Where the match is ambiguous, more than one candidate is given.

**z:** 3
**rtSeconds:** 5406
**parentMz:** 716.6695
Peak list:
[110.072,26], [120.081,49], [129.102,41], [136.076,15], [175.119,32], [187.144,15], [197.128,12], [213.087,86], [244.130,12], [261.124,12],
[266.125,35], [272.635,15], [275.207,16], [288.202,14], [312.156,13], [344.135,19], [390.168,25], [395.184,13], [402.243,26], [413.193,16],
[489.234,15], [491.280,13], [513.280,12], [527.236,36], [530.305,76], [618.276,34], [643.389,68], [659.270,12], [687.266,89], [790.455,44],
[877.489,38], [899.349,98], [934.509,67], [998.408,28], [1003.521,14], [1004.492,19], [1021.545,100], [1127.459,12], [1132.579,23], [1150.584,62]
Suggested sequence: HQFNC[Carbamidomethyl]PDVESGSFIQNLR
Confidence: 99%
Mods: carbamidomethylation on C5; Monoisotopic mass: 2146.9854 Da; Matched intensity: 82%; Residues whose order the peaks leave open: H1-Q2, P6-D7
Ions assigned: 110.07 = immonium H | 120.08 = immonium F | 175.12 = y1 | 213.09 = int PD | 266.13 = b2 | 288.20 = y2 | 312.16 = int PDV | 344.14 = b5++ | 395.18 = b3-H2O | 402.24 = y3 | 413.19 = b3 | 513.28 = y4-NH3 | 527.24 = b4 | 530.31 = y4 | 643.39 = y5 | 659.27 = a5 | 687.27 = b5 | 790.46 = y6 | 877.49 = y7 | 899.35 = b7 | 934.51 = y8 | 998.41 = b8 | 1003.52 = y9-H2O | 1021.55 = y9 | 1127.46 = b9 | 1132.58 = y10-H2O | 1150.58 = y10

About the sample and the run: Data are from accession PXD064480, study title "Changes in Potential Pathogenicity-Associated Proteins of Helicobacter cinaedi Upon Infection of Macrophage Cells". Sample: Helicobacter cinaedi CCUG 18818 = ATCC BAA-847. Sample conditions: strain: ATCC BAA-847. The protease used was trypsin. The instrument in this experiment was Q Exactive HF.